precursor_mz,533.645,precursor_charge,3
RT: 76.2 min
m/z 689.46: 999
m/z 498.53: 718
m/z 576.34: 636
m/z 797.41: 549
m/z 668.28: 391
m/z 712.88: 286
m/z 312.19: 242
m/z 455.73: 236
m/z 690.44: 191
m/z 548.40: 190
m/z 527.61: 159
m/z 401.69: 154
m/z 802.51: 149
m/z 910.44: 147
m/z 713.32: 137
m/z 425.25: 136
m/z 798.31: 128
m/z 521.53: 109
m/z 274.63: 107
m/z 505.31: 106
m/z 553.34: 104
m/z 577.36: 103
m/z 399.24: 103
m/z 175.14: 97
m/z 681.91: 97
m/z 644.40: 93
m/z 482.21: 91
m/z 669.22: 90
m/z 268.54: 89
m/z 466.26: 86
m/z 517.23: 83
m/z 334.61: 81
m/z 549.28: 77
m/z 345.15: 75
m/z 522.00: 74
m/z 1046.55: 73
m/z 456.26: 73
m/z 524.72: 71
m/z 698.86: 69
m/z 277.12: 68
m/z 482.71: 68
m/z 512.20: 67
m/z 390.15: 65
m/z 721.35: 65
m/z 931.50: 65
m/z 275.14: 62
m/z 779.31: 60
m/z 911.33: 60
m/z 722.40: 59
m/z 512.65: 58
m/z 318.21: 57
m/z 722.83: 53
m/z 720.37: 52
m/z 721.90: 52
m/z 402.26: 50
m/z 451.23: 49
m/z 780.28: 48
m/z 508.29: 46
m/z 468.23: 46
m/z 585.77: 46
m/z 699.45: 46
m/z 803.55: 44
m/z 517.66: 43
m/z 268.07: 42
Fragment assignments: 175.14 is y1 | 277.12 is y4^2 | 312.19 is y2 | 334.61 is y5^2 | 390.15 is y6-18^2 | 399.24 is y6^2 | 401.69 is b5^2 | 425.25 is y3 | 455.73 is y7^2 | 466.26 is b6^2 | 505.31 is b2 | 512.20 is y8^2 | 527.61 is precursor-18^3 | 548.40 is a3 | 553.34 is y4 | 576.34 is b3 | 577.36 is b3 M+1 | 644.40 is b9^2 | 668.28 is y5 | 669.22 is y5 M+1 | 689.46 is b4 | 690.44 is b4 M+1 | 712.88 is b10^2 | 797.41 is y6 | 798.31 is y6 M+1 | 802.51 is b5 | 803.55 is b5 M+1 | 910.44 is y7 | 911.33 is y7 M+1 | 931.50 is b6 | 1046.55 is b7
Putative IDs:
  [TMTpro]-SLALLEDQLHR [very high]
PTMs: a TMTpro tag on the N-terminus
Formula: C64[13C]7H120N18[15N]2O21
Intensity explained: 67%
Cleavages seen: 9 of 10
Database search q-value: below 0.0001

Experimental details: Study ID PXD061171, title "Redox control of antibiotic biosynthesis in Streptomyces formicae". The material is from Streptomyces formicae. Sample conditions: material: whole-cell biomass; medium: SFM agar; time: 5 days growth. Enzymatic digestion was performed using trypsin. Recorded with CID fragmentation (instrument: Orbitrap Eclipse). Fragment m/z values are accurate only to about 0.5.